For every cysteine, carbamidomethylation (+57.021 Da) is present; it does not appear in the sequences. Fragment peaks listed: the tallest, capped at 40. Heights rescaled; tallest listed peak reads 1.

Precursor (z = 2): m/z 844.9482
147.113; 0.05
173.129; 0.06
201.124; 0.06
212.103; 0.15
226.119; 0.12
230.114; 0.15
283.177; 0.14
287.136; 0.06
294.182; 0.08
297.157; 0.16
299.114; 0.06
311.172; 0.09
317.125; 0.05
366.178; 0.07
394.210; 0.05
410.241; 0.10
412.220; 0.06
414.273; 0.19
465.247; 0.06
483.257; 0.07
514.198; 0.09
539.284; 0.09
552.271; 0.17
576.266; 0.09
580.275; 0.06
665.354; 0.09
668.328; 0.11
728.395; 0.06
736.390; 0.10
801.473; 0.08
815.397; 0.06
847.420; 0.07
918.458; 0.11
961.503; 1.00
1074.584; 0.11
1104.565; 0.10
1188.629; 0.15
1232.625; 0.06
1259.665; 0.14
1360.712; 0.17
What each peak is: 147.11 (y1), 294.18 (y2), 552.27 (y4), 665.35 (y5), 736.39 (y6), 961.50 (y8), 1074.58 (y9), 1188.63 (y10), 1259.67 (y11), 1360.71 (y12), 230.11 (b3), 728.40 (b8), 847.42 (y7-NH3), 212.10 (b3-H2O), 311.17 (b4-H2O), 412.22 (b5-H2O), 483.26 (b6-H2O), 173.13 (int(TV-CO)), 201.12 (int(TV)), 226.12 (int(PQ)), 287.14 (int(TAN)), 297.16 (int(PQA)), 410.24 (int(IPQA)), 539.28 (int(PQAIE)), 668.33 (int(PQAIEE))
Top hit: AGTVTANIPQAIEEFK (99%)
Mods: none; Molecular formula: C75H121N19O25; Precursor error: +2.2 ppm; Matched intensity: 73%; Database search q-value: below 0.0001; Measured neutral mass: 1687.882 Da

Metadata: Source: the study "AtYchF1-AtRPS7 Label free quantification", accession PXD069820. Species: Arabidopsis thaliana. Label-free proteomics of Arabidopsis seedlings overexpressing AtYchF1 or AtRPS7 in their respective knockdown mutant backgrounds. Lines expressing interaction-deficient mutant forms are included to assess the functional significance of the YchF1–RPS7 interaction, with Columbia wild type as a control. The proteins were cleaved with trypsin. The mass spectrometer used was Orbitrap Fusion Lumos, with HCD as the fragmentation method.